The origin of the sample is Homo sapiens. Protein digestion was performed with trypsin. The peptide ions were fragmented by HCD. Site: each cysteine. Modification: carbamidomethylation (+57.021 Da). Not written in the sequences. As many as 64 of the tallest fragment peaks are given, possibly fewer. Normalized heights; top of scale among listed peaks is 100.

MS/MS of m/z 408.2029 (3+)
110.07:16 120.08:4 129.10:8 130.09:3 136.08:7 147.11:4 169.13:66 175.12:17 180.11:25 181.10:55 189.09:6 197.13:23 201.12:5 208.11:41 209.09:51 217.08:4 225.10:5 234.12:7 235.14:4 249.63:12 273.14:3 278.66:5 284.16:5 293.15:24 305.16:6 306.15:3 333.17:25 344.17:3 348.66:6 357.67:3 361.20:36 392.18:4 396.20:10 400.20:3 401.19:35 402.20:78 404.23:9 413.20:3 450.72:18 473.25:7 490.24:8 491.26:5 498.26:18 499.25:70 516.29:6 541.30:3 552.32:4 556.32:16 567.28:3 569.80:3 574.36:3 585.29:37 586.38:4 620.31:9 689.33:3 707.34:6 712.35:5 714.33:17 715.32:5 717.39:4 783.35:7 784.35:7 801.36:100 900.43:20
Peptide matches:
#1 QPPVSESHWR - 0.99
Mods: none; Elemental formula: C54H79N17O16; Mass error: -1.8 ppm; Bond coverage: 8 of 9; Protein's organism: Homo sapiens
Matched peaks: 801.36 y6, 402.20 parent-H2O+++, 499.25 y8++, 169.13 internal PV-CO, 209.09 b2-NH3, 208.11 b2-H2O, 585.29 y4, 361.20 y2, 401.19 y6++, 333.17 y8+++, 293.15 y4++, 197.13 internal PV, 900.43 y7, 498.26 y3, 450.72 y7++, 714.33 y5, 175.12 y1, 110.07 immonium H, 249.63 y3++, 404.23 b4-H2O, 620.31 b6-H2O, 490.24 y8-H2O++, 783.35 y6-H2O, 784.35 y6-NH3, 707.34 b7-H2O, 189.09 internal SE-CO, 305.16 b3-H2O, 348.66 y5-H2O++, 491.26 b5-H2O, 225.10 internal SH, 217.08 internal SE, 392.18 y6-H2O++, 567.28 y4-H2O, 413.20 internal PVSE, 357.67 y5++, 306.15 b3-NH3, 344.17 y2-NH3